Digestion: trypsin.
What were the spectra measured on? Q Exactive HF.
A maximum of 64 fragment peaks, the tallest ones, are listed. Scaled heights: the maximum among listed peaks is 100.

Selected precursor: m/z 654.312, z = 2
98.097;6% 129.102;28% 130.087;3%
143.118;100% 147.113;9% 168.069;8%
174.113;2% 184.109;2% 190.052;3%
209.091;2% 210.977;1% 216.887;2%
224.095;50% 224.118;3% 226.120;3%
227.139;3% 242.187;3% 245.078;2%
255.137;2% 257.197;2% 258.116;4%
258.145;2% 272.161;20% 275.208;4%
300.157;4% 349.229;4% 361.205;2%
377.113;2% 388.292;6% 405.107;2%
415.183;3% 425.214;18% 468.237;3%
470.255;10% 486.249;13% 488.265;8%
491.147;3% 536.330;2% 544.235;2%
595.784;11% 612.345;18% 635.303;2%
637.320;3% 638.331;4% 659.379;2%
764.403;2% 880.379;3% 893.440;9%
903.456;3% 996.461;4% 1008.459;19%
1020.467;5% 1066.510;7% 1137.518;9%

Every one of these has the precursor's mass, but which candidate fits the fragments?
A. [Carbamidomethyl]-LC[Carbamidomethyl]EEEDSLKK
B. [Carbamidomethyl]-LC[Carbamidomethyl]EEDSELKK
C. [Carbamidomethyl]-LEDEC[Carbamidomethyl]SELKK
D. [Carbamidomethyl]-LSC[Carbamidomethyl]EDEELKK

C, sequence [Carbamidomethyl]-LEDEC[Carbamidomethyl]SELKK. The matched b and y ions number 4 for A, 4 for B, 10 for C and 5 for D.

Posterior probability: 90%
Interpreted peaks:
y1-H2O	129.102
y1-NH3	130.087
a1	143.118
y1	147.113
internal LK	242.187
internal ED	245.078
y2-H2O	257.197
a2	272.161
y2	275.208
b2	300.157
internal EC[Carbamidomethyl]S	377.113
y3	388.292
internal DEC[Carbamidomethyl]	405.107
b3	415.183
b4	544.235
y6	764.403
y7	893.440
y8	1008.459
y9	1137.518